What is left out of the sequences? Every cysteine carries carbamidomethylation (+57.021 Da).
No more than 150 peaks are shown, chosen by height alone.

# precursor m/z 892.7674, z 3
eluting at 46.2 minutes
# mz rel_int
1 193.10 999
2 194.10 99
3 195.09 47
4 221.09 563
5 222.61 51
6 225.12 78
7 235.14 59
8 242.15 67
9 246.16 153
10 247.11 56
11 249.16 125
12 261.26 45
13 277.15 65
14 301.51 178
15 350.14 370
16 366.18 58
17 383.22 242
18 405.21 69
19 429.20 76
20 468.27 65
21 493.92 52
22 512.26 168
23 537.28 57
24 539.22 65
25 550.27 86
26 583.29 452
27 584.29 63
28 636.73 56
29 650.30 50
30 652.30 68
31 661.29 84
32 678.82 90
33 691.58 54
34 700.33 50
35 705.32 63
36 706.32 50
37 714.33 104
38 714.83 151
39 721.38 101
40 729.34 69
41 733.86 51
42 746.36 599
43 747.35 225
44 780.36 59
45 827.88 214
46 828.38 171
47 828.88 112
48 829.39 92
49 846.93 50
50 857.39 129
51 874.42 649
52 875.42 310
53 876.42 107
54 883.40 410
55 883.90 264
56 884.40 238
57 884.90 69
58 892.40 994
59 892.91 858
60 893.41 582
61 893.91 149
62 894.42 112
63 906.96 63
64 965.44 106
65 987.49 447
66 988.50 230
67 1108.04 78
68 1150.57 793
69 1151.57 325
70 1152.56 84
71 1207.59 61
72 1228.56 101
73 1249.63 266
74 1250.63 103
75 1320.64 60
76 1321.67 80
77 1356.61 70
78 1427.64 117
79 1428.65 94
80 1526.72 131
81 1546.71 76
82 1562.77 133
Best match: GYELDTQGHLNQAVYLQYAEHAR
Confidence in the match: 0.99
Other contenders: none
Theoretical neutral mass: 2675.2728 Da; Mass error: +2.8 ppm; Intensity explained: 56%; Backbone bonds with an ion: 15 of 22; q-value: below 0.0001; Observed mass: 2675.280 Da
Marked peaks: a2 = 193.10 | a2 iso1 = 194.10 | internal GH = 195.09 | b2 = 221.09 | internal LQ = 242.15 | y2 = 246.16 | internal YL-CO = 249.16 | internal YL = 277.15 | b3 = 350.14 | y3-NH3 = 366.18 | y3 = 383.22 | internal YLQ = 405.21 | y7-NH3++ = 429.20 | y4 = 512.26 | y5 = 583.29 | b12++ = 678.82 | b13-H2O++ = 705.32 | b13++ = 714.33 | b13++ iso1 = 714.83 | y6 = 746.36 | y7-NH3 = 857.39 | y7 = 874.42 | y7 iso1 = 875.42 | y7 iso2 = 876.42 | y15++ = 906.96 | y8 = 987.49 | y8 iso1 = 988.50 | y9 = 1150.57 | y9 iso1 = 1151.57 | b11 = 1228.56 | y10 = 1249.63 | y10 iso1 = 1250.63 | b12 = 1356.61 | b13 = 1427.64 | b14 = 1526.72 | y13 = 1562.77

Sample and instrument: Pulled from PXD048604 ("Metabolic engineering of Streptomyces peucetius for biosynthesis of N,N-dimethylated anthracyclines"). In terms of species, the sample is from Streptomyces peucetius subsp. caesius. Proteins were proteolysed with trypsin. Instrument and fragmentation method: Q Exactive HF, HCD.